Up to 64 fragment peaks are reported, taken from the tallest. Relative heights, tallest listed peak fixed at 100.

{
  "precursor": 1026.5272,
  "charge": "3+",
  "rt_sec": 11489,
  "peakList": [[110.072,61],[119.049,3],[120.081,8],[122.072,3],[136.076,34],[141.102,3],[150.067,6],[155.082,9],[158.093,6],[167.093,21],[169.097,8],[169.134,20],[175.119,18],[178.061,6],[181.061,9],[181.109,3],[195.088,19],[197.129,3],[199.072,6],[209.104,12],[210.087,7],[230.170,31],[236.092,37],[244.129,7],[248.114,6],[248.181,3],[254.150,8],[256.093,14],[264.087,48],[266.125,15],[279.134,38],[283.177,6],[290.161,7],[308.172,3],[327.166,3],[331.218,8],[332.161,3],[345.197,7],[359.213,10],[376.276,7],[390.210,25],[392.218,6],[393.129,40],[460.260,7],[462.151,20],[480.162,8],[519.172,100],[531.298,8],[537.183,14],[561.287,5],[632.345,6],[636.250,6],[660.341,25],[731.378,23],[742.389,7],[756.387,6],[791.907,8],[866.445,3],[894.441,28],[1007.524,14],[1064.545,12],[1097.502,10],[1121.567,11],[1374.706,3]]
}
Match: [+229.1629]-ETAEAYLGGPVGHAVVTVPAYFNDSQR (0.99)
PTMs: a TMT 6/10/11-plex tag on the N-terminus | Chemical formula: C135[13C]4H210N35[15N]O43 | Monoisotopic mass: 3076.5457 Da | Error: +4.6 ppm | Precursor neutral mass: 3076.560 Da | Order not shown by the fragments: P10-G12, V15-V18, P19-D24, S25-Q26
Peak identities: 110.07 -> imm H | 120.08 -> imm F | 136.08 -> imm Y | 158.09 -> y1-17 | 175.12 -> y1 | 230.17 -> tag ion | 254.15 -> GPV internal | 266.13 -> GHA internal | 308.17 -> HAV internal | 331.22 -> a1 | 332.16 -> PAY internal | 359.21 -> b1 | 390.21 -> y3 | 460.26 -> b2 | 531.30 -> b3 | 632.35 -> a4 | 660.34 -> b4 | 731.38 -> b5 | 756.39 -> b13(2+) | 791.91 -> b14(2+) | 866.45 -> a6 | 894.44 -> b6 | 1007.52 -> b7 | 1064.55 -> b8 | 1097.50 -> y9 | 1121.57 -> b9 | 1374.71 -> b12

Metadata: The sample was obtained from Emiliania huxleyi. The protease used was trypsin. Instrument: Q Exactive HF; fragmentation: HCD.